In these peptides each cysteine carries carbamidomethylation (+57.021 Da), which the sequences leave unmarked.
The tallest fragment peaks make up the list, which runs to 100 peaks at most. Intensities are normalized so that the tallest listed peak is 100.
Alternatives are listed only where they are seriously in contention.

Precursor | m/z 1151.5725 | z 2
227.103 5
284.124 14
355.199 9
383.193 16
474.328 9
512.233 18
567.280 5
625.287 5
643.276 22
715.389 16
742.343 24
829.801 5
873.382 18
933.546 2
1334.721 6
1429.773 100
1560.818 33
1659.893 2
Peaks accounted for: 474.328 y4 | 933.546 y8 | 1429.773 y13 | 715.389 y13 2+ | 1560.818 y14 | 1659.893 y15 | 227.103 b2 | 284.124 b3 | 383.193 b4 | 512.233 b5 | 643.276 b6 | 742.343 b7 | 873.382 b8 | 355.199 a4
Shortlist:
- PEGVEMVMPGDNIQMTVTLIK	90%
Modified residues: none; Chemical formula: C99H168N24O32S3; Theoretical neutral mass: 2301.1419 Da; Error: -5.0 ppm; Intensity explained: 93%; Neutral mass: 2301.130 Da; Peptide ends: one end was not made by the enzyme

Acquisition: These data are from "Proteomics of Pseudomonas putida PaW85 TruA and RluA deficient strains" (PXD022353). This sample is of Pseudomonas putida KT2440 origin. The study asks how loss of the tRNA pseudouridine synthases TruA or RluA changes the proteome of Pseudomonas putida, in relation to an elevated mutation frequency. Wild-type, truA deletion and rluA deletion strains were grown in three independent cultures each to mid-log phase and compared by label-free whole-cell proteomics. Sample details: strain: PaW85 (KT2440 isogenic); material: whole cells; genotype: rluA deletion; medium: M9 glucose + casamino acids; time: mid-log phase. Digestion: trypsin. Spectrometer: LTQ Orbitrap XL.